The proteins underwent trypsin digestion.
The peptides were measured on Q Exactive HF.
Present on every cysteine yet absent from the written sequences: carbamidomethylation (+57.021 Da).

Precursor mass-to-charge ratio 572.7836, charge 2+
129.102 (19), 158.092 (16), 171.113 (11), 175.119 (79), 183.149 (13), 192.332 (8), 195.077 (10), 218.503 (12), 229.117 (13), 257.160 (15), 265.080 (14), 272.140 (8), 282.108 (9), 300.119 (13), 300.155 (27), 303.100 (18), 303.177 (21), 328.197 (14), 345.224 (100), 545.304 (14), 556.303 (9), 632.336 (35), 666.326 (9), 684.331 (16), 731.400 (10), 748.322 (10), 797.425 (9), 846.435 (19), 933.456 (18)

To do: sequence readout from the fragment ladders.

The precursor's neutral mass is 1143.553 Da, given m/z 572.7836 and charge 2+.

y series | from C-terminus | start H2O + H+ (19.018):
y1 175.119: +156.101 = R
y2 303.177: +128.058 = Q
y4 545.304: +242.127 = a gap that could be E + L/I, or K + N
y5 632.336: +87.032 = S
y6 731.400: +99.064 = V
y7 846.435: +115.035 = D
y8 933.456: +87.021 = S
Subtracting the last y ion from MH+: 211.10 = a gap that could be N + P

Combined: [211.10]SDVS[242.127]QR. These steps give only the mass of each gap.

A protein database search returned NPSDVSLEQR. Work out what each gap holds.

NP accounts for the 211.10 gap (calc. 211.096).
LE accounts for the 242.127 gap (calc. 242.127).
Calculated mass 1143.552 Da; observed 1143.553 Da.

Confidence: almost certain
Peak assignments: y1 (175.119) | y2 (303.177) | y4 (545.304) | y5 (632.336) | y6 (731.400) | y7 (846.435) | y8 (933.456) | y1-NH3 (158.092) | b2-NH3 (195.077) | b3-NH3 (282.108) | int. PSD (300.119)